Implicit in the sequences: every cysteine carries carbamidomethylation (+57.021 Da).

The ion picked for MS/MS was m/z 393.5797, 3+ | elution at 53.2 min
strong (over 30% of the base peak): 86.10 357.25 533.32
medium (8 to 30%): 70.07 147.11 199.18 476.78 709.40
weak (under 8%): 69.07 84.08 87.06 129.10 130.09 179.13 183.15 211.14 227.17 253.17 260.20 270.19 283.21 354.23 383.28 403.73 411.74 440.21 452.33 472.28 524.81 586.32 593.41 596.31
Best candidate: ILRPINDPLK - near certain, 99%
Molecular formula: C54H95N15O14; Matched intensity: 89%; Bonds covered: 8 of 9; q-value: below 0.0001; Protein: dihydroxy-acid dehydratase (CNAG_05497, J9VWV5); Residues: 402-411; Protein's organism: Cryptococcus neoformans; Order not shown by the fragments: P4-I5
Fragment ions: 86.10 imm(L/I) | 533.32 y9++ | 357.25 y3 | 147.11 y1 | 199.18 a2 | 476.78 y8++ | 70.07 imm(P) | 129.10 y1-H2O | 130.09 y1-NH3 | 183.15 int(PI-CO) | 84.08 imm(K-NH3) | 211.14 int(PI) | 227.17 b2 | 524.81 y9-NH3++ | 586.32 y5 | 260.20 y2 | 87.06 imm(N) | 270.19 int(LR) | 383.28 b3 | 593.41 b5 | 411.74 b7++ | 472.28 y4 | 440.21 int(PIND) | 179.13 y3++ | 354.23 b6++

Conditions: Sample species: Cryptococcus neoformans VNI. Sample conditions: strain: clinical isolate 2807 (VNI); material: cytoplasmic protein extract of yeast cells; medium: minimal medium. Peptides were produced with trypsin as the protease. What were the spectra measured on? Q Exactive HF.